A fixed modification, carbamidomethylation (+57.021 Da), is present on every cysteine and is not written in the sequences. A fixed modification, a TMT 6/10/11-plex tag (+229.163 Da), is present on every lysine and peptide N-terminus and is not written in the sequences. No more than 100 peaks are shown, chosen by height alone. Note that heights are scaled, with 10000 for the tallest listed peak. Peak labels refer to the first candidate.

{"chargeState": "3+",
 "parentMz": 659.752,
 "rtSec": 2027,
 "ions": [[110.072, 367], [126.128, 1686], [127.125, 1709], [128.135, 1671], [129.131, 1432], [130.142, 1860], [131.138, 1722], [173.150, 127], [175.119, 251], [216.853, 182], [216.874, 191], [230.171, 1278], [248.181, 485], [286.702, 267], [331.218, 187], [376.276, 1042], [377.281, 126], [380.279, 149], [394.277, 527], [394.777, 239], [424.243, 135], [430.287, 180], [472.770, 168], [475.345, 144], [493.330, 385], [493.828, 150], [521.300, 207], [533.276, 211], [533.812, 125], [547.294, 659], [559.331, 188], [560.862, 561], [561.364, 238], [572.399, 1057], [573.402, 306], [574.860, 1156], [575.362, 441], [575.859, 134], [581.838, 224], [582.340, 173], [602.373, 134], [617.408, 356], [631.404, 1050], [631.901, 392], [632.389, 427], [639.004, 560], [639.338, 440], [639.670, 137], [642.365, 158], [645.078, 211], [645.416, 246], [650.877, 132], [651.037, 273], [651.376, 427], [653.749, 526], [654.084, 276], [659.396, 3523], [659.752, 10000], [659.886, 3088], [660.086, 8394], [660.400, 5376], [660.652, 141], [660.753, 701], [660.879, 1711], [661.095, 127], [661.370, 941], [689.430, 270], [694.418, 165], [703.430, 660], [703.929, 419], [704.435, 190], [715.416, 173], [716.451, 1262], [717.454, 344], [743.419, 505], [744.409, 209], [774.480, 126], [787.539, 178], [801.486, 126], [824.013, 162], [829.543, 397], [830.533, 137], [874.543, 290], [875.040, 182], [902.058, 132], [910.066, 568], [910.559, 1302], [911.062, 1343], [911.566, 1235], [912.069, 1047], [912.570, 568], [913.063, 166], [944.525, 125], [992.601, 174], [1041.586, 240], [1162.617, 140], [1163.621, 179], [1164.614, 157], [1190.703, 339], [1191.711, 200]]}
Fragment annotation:
y1 376.276
y2 475.345
y3 572.399
y3 2+ 286.702
y5 716.451
y6 829.543
y7 992.601
y9 1190.703
y10 2+ 774.480
y11 2+ 824.013
b1 331.218
b2 430.287
b3 787.539
b3 2+ 394.277
b5 2+ 493.330
b6 2+ 574.860
b7 2+ 631.404
b9 2+ 703.430
b11 2+ 801.486
b9-H2O 2+ 694.418
precursor-H2O 3+ 653.749
precursor 3+ 659.752
cleaved tag 230.171
reporter ion 126.128
reporter ion 127.125
reporter ion 128.135
reporter ion 129.131
reporter ion 130.142
reporter ion 131.138
y1 M+1 377.281
b3 2+ M+1 394.777
b5 2+ M+1 493.828
y3 M+1 573.402
b6 2+ M+1 575.362
b6 2+ M+2 575.859
b7 2+ M+1 631.901
precursor-H2O 3+ M+1 654.084
precursor 3+ M+1 660.086
b9 2+ M+1 703.929
b9 2+ M+2 704.435
y5 M+1 717.454
y9 M+1 1191.711
Likeliest peptide: TVKPTYIGSPVK
Probability: 0.99
Mods: only the fixed ones
Chemical formula: C84[13C]12H160N17[15N]3O23
Calculated mass: 1976.2279 Da
Bond coverage: 9 of 11
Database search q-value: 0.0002
Species: Rattus norvegicus
Measured neutral mass: 1976.234 Da
Order taken from the database: P4-T5, G8-S9

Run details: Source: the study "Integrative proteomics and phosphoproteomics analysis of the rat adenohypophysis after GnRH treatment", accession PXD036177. Source species: Rattus norvegicus. Conditions of this sample: material: adenohypophysis; multiplexed conditions: negative control and GnRH (gonadorelin) treated. The protease here was trypsin. MS instrument: Q Exactive HF | fragmentation: HCD.